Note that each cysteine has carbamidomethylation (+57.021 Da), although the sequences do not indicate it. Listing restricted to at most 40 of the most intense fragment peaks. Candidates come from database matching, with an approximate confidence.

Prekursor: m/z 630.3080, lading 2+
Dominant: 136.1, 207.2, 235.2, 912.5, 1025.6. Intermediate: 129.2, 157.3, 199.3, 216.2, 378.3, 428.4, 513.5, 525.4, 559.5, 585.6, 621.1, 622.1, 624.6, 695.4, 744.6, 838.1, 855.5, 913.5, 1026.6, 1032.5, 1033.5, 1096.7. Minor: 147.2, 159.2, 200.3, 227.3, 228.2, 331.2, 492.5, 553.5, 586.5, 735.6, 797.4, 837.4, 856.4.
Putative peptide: YALGCAVFSGSK - 0.99
Mods: only the fixed ones
Elemental formula: C56H86N14O17S
Theoretical neutral mass: 1258.6016 Da
Precursor mass error: -0.1 ppm
Share of listed intensity explained: 57%
Bond coverage: 9 of 11
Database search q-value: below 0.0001
Neutral mass: 1258.601 Da
Order not fixed by the main ion series: S9-S11
Matched peaks: 147.2 = y(1), 378.3 = y(4), 525.4 = y(5), 624.6 = y(6), 695.4 = y(7), 855.5 = y(8), 428.4 = y(8)^2, 912.5 = y(9), 1025.6 = y(10), 513.5 = y(10)^2, 1096.7 = y(11), 235.2 = b(2), 129.2 = y(1)-H2O, 216.2 = y(2)-H2O, 331.2 = b(3)-NH3, 207.2 = a(2), 856.4 = y(8) 13C, 913.5 = y(9) 13C

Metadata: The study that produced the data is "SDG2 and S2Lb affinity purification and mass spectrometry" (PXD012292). The sample was sourced from Arabidopsis thaliana. Affinity purification-mass spectrometry was used to identify proteins interacting with the Arabidopsis histone H3K4 methyltransferase SDG2 and the COMPASS-like subunit S2Lb. Immunoprecipitates from myc-SDG2 and S2Lb-GFP expressing seedlings were compared with wild-type seedling controls across biological replicates. Sample details: material: seedlings; time: 10 days old. The digestion used trypsin. Analysis was carried out on Orbitrap Fusion. MS2 resolution: low (0.5 m/z tolerance).